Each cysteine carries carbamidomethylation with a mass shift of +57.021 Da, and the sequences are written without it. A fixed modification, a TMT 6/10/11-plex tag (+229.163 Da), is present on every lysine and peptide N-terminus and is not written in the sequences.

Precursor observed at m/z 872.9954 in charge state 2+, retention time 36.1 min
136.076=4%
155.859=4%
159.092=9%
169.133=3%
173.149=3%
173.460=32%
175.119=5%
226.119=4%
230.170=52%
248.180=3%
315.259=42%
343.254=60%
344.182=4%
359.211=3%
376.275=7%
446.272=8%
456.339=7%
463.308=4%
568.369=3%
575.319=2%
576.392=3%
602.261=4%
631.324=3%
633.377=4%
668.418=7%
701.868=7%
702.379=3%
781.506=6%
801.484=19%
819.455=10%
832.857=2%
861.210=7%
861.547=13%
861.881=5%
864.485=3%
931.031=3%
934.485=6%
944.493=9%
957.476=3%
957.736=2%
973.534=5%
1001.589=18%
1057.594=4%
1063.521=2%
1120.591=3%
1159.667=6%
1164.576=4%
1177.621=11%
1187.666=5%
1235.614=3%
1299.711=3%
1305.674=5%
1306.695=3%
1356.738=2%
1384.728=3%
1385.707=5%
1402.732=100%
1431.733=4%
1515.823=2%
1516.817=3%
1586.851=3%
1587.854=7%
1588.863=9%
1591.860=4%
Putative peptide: IPQGFGN(+0.98)LLEGLTR (confidence 0.98)
Mods: deamidation on N7 | Precursor mass error: +2.3 ppm | Backbone bonds with an ion: 11 of 13 | Protein: Sperm surface protein Sp17 (SPA17, Q15506) | Residues: 12-25 | Organism: Homo sapiens
Fragment ions: {"y1": 175.119, "PQ internal": 226.119, "intact tag": 230.170, "a1": 315.259, "b1": 343.254, "y4": 446.272, "b3": 568.369, "y5": 575.319, "y13 2+": 701.868, "y7": 801.484, "precursor-NH3 2+": 864.485, "b7": 944.493, "y9": 973.534, "b8": 1057.594, "y10": 1120.591, "y11": 1177.621, "b10": 1299.711, "y12": 1305.674, "b11": 1356.738, "y13-H2O": 1384.728, "y13-NH3": 1385.707, "y13": 1402.732}

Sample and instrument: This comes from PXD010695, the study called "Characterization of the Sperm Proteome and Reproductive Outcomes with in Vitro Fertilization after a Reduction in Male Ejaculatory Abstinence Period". This one is from Homo sapiens. Recorded for this sample: material: sperm from semen; clinical group: normal. The proteins had been digested by trypsin. Fragment spectra were generated by HCD and measured on Orbitrap Fusion.